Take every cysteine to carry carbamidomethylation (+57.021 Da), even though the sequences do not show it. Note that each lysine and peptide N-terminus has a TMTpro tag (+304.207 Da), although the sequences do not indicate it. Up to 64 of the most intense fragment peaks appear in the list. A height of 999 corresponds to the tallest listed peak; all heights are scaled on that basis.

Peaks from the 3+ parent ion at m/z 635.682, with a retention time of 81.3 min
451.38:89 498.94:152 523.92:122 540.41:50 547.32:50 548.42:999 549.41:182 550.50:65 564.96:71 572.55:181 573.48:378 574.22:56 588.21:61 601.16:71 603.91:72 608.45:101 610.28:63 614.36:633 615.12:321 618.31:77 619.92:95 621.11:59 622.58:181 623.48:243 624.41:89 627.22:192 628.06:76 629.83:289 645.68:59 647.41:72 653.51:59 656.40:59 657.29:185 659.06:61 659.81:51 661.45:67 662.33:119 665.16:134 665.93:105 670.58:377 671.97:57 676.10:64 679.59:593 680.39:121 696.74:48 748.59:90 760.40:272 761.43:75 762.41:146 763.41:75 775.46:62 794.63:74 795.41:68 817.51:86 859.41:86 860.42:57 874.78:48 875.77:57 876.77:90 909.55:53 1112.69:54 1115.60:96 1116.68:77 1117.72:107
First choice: GEGPDVHM(+15.99)TLPK
Est. probability: 99%
Other possibilities: none
Mods: oxidation on M8
Share of listed intensity explained: 47%
Bond coverage: 7 of 11
Organism: Homo sapiens
Measured neutral mass: 1904.024 Da
Peak labels: y1 451.38; b7^2+ 498.94; y6^2+ 523.92; y2 548.42; y2 iso1 549.41; b8^2+ 572.55; y7^2+ 573.48; parent-H2O^3+ 629.83; y3 661.45; b10-H2O^2+ or y9-H2O^2+ 670.58; y9^2+ or b10^2+ 679.59; b5 760.40; b5 iso1 761.43; y4 762.41; y4 iso1 763.41; b6 859.41; b6 iso1 860.42; y5 909.55

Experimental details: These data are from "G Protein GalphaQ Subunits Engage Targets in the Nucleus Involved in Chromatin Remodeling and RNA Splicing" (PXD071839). Species: Homo sapiens. Digestion of the proteins employed trypsin. Recorded with CID fragmentation (instrument: Orbitrap Fusion). Expect fragment mass errors of up to 0.5 m/z.